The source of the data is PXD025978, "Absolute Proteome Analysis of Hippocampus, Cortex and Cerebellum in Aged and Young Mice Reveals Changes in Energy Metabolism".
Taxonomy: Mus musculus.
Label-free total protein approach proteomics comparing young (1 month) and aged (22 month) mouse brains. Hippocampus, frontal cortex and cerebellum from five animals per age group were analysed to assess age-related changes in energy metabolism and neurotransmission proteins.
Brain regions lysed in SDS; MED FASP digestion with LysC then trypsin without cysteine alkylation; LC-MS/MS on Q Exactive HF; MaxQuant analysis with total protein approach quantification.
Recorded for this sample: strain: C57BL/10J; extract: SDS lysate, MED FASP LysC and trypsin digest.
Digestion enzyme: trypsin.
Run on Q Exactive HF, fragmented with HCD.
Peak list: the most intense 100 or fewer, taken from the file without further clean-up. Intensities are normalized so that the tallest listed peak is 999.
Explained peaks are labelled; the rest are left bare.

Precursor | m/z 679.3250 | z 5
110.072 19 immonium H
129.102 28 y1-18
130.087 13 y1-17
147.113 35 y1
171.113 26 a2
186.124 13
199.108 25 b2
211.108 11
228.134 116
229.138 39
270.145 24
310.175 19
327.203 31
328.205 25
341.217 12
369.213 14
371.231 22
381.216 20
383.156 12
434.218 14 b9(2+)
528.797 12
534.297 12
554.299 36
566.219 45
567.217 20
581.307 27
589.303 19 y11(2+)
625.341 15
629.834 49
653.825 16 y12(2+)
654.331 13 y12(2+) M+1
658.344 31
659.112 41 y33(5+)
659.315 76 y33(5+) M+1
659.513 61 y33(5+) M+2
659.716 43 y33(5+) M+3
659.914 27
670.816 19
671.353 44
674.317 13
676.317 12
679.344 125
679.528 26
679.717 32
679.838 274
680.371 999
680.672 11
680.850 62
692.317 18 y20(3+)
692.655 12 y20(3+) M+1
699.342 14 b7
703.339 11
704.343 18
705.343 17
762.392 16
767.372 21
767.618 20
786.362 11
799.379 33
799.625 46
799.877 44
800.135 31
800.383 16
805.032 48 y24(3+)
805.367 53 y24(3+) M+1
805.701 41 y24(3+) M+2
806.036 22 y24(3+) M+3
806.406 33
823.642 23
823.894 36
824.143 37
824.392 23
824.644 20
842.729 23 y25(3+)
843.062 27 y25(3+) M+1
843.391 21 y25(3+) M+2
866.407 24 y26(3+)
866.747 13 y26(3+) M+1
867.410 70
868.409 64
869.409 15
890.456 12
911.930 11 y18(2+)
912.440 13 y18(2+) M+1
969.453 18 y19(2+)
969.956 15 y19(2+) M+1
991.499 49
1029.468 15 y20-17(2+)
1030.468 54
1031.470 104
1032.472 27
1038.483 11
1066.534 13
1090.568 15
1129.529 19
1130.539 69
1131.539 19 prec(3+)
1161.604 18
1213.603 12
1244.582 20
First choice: TPEGRASPALGSGHHDGSGDSLEMSSLDRAQAAK, probability 0.90
Theoretical neutral mass: 3391.5811 Da
Backbone bonds with an ion: 12 of 33
Likely also present: INVYYNEAAGNK/2 at m/z 678.34, with 228.134 (b2); 327.203 (b3); 703.339 (y7); 767.372 (b6); 1038.483 (b9)